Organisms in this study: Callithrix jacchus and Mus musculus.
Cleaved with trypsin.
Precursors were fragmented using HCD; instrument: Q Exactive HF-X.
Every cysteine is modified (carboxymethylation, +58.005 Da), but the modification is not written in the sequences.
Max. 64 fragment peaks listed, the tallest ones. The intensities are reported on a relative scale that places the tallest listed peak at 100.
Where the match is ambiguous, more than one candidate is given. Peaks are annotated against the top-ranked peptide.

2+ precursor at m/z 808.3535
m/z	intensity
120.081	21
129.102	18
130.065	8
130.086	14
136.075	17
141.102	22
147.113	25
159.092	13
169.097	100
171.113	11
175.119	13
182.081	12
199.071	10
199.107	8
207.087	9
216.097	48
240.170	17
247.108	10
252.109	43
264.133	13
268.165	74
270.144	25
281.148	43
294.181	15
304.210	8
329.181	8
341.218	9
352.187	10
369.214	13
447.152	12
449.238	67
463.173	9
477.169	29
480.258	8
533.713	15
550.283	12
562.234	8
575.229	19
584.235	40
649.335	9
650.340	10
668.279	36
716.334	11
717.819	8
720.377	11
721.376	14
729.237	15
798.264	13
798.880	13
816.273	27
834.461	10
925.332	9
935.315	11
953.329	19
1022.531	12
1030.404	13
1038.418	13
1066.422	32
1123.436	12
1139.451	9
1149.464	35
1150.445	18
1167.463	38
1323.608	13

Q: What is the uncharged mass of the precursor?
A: Evaluating 2 × (m/z − 1.00728) gives 1614.692 Da.

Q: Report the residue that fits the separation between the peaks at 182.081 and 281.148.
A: A residue mass of 99.068, that of valine (V), matches the observed gap of 99.067.

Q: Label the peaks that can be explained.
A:
182.081 y1 +Y
281.148 y2 +V
352.187 y3 +A
449.238 y4 +P
550.283 y5 +T
252.109 b2 +HN
729.237 b6
816.273 b7 +S
953.329 b8 +H
477.169 b8^2+
1066.422 b9 +L
533.713 b9^2+
1167.463 b10 +T
584.235 b10^2+
668.279 b12^2+ +PA
717.819 b13^2+ +V
798.264 b7-H2O
935.315 b8-H2O
1149.464 b10-H2O
1150.445 b10-NH3
575.229 b10-H2O^2+
925.332 a8
1038.418 a9
141.102 PA-CO internal
169.097 PA internal
171.113 AV internal
199.107 TP internal
268.165 PAV internal
270.144 TPA internal
369.214 TPAV internal
136.075 Imm-Y

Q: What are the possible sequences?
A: HNNCMASHLTPAVY 0.99

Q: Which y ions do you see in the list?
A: y1, y2, y3, y4 and y5.

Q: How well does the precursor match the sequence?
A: Error +0.3 ppm vs. calculated m/z 808.3532.

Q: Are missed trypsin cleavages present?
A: No, none.

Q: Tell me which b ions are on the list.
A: b2, b6, b7, b8, b9, b10, b12 and b13.